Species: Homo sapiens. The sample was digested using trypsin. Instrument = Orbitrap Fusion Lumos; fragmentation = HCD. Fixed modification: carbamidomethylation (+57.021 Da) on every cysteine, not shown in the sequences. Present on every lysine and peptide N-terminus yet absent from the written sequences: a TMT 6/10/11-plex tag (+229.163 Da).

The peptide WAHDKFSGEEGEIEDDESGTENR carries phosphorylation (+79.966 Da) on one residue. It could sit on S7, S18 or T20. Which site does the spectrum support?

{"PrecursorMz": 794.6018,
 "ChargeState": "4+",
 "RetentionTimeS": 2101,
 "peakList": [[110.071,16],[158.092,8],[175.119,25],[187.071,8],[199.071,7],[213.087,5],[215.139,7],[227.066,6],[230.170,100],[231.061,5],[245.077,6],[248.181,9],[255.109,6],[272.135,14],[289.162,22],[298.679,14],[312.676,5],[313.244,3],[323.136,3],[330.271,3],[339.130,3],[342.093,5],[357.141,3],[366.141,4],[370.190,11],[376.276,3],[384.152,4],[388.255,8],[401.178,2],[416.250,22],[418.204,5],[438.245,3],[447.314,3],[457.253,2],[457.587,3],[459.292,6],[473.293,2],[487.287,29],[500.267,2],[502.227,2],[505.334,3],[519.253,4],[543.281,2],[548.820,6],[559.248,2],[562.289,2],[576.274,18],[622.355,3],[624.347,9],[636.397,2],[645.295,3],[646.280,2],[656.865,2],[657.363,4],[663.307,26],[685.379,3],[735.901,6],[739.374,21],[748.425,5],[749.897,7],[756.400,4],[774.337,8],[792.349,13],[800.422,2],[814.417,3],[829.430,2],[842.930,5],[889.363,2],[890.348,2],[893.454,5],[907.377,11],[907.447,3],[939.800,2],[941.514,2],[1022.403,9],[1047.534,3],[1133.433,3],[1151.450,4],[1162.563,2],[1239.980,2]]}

The site is S7, and the peptide is written WAHDKFS[+79.9663]GEEGEIEDDESGTENR. ion(s): y6 at 663.307, y7 at 792.349 and y8 at 907.377 | fits: S7 | does not fit: S18. S7 fits y5 at 576.274, y6 at 663.307 and y7 at 792.349; the alternative, T20, fails to.

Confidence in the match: 99%
What each peak is:
175.119 → y1
289.162 → y2
418.204 → y3
519.253 → y4
576.274 → y5
663.307 → y6
792.349 → y7
907.377 → y8
1022.403 → y9
1151.450 → y10
416.250 → b1
487.287 → b2
624.347 → b3
312.676 → b3++
739.374 → b4
370.190 → b4++
548.820 → b5++
622.355 → b6++
158.092 → y1-NH3
272.135 → y2-NH3
401.178 → y3-NH3
502.227 → y4-NH3
559.248 → y5-NH3
645.295 → y6-H2O
646.280 → y6-NH3
774.337 → y7-H2O
889.363 → y8-H2O
890.348 → y8-NH3
1133.433 → y10-H2O
656.865 → b7-H3PO4++
685.379 → b8-H3PO4++
749.897 → b9-H3PO4++
814.417 → b10-H3PO4++
842.930 → b11-H3PO4++
907.447 → b12-H3PO4++
388.255 → a1
459.292 → a2
187.071 → int. GE
227.066 → int. ED-H2O
231.061 → int. DD
245.077 → int. ED
473.293 → int. DK
505.334 → int. KF
110.071 → immonium H
230.170 → cleaved tag
657.363 → b7-H3PO4++ isotope